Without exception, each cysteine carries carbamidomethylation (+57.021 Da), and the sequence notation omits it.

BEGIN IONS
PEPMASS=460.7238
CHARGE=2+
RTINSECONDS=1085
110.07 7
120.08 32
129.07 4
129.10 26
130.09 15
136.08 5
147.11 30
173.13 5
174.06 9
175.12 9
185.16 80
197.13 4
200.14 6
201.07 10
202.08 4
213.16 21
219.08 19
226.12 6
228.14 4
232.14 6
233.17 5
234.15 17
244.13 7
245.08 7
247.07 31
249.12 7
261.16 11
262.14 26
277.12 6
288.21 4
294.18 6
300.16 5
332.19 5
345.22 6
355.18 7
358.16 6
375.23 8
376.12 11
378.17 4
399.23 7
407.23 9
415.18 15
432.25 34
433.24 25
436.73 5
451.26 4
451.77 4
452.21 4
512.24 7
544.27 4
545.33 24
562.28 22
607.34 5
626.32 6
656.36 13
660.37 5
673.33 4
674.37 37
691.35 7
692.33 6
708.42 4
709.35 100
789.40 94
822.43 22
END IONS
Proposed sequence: MDELGIDK, probability 99%
Error: +1.0 ppm
Cleavages seen: 7 of 7
Measured neutral mass: 919.433 Da
Order not shown by the fragments: none
Ions assigned: 129.10: y1-H2O, 130.09: y1-NH3, 147.11: y1, 219.08: a2, 244.13: y2-H2O, 247.07: b2, 262.14: y2, 300.16: internal ELG, 358.16: internal DEL, 375.23: y3, 376.12: b3, 399.23: internal LGID, 415.18: internal DELG, 432.25: y4, 452.21: precursor-NH3^2+, 545.33: y5, 656.36: y6-H2O, 674.37: y6, 789.40: y7
Probable co-eluting peptide: VLFETANK/2 at m/z 461.26, with 213.16: b2, 261.16: y2, 332.19: y3, 433.24: y4, 562.28: y5, 709.35: y6, 822.43: y7

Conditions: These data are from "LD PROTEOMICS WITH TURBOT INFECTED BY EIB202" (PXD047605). The sample originates from Scophthalmus maximus. Recorded for this sample: material: liver lipid droplets; time: 48 hours post-injection; treatment: PBS injection (control). The protein sample was treated with trypsin for digestion. Fragmentation was carried out by HCD, with Q Exactive HF as the instrument.